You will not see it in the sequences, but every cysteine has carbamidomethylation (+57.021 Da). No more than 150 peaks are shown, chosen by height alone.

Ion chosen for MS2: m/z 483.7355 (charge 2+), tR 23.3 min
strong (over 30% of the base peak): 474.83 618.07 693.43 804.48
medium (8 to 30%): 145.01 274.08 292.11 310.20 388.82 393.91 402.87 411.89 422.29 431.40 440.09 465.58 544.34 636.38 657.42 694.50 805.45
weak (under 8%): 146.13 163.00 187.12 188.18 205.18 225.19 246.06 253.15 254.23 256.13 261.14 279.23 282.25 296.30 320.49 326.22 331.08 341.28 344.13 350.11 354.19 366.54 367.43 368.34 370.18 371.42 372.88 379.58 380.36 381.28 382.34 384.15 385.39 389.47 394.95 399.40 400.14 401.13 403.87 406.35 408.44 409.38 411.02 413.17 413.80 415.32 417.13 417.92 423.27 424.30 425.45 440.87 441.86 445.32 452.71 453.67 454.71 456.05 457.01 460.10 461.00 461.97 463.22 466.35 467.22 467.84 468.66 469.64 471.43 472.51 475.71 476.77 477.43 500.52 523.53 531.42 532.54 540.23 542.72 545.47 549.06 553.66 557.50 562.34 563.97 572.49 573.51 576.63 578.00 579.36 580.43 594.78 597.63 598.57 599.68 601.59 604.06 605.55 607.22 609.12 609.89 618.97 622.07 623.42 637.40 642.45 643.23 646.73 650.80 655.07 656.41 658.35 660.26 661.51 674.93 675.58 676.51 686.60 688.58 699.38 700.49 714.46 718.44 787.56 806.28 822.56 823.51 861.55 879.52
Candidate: SGEGGRLFGS
Match confidence: 99%
Alternatives: n/a
Chemical formula: C40H63N13O15 | Theoretical neutral mass: 965.4567 Da | Precursor mass error: -0.2 ppm | Matched intensity: 54% | Backbone bonds with an ion: 7 of 9 | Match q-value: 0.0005 | Taxon: Bacillus subtilis | Cleavage: one end was not made by the enzyme
Peak identities: b2 at 145.01, b3 at 274.08, y3-H2O at 292.11, y3 at 310.20, b4 at 331.08, b5-H2O at 370.18, b8^2 or y8-H2O^2 at 402.87, y8^2 at 411.89, y4 at 423.27, b9^2 or y9-H2O^2 at 431.40, prec-H2O^2 at 474.83, b6 at 544.34, b6 isotope at 545.47, y5 at 579.36, y6 at 636.38, y6 isotope at 637.40, b7 at 657.42, b7 isotope at 658.35, y7 at 693.43, y7 isotope at 694.50, b8 at 804.48, y8 at 822.56, y8 isotope at 823.51

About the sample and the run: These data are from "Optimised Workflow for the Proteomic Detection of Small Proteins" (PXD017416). Species of origin: Bacillus subtilis subsp. subtilis str. 168. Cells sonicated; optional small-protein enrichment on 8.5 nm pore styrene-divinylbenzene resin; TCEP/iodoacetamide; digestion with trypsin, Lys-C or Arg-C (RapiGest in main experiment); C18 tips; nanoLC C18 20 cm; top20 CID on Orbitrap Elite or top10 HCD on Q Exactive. The sample: strain: 168 trp+; material: cells (intracellular proteins); extract: Lys-C digest; method: LTQ Orbitrap Elite, CID. Peptides were generated by digestion with trypsin. Method used for fragmentation: CID. Fragment tolerance: 0.5 m/z.